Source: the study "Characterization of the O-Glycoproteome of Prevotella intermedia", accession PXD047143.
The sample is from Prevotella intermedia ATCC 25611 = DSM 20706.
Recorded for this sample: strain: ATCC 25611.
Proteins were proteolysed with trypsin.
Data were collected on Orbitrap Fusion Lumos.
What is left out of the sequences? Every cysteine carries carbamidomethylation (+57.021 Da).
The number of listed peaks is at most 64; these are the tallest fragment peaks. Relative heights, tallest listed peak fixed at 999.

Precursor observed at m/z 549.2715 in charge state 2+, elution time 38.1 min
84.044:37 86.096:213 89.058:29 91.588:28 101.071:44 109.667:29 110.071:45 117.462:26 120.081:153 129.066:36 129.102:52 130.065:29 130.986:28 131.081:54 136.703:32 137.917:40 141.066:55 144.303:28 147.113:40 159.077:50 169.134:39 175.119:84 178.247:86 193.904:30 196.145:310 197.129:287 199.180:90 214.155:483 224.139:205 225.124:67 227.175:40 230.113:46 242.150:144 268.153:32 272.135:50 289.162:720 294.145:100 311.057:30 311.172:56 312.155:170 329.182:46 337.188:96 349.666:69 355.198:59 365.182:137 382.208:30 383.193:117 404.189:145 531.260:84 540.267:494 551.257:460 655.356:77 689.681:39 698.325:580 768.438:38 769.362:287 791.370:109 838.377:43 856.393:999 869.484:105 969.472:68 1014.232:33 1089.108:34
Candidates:
* QLSAFFDNR, high
Formula: C49H72N14O15 | Intensity explained: 73% | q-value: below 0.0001
Peak labels:
mz,ion
175.119,y1 +R
289.162,y2 +N
404.189,y3 +D
551.257,y4 +F
698.325,y5 +F
349.666,y5++
769.362,y6 +A
856.393,y7 +S
969.472,y8 +L
242.150,b2 +QL
329.182,b3 +S
272.135,y2-NH3
838.377,y7-H2O
224.139,b2-H2O
225.124,b2-NH3
311.172,b3-H2O
312.155,b3-NH3
382.208,b4-H2O
383.193,b4-NH3
791.370,b7-H2O
101.071,a1
214.155,a2
540.267,precursor-H2O++
131.081,internal SA-CO
141.066,internal SA-H2O
159.077,internal SA
84.044,imm Q-NH3
86.096,imm L/I
120.081,imm F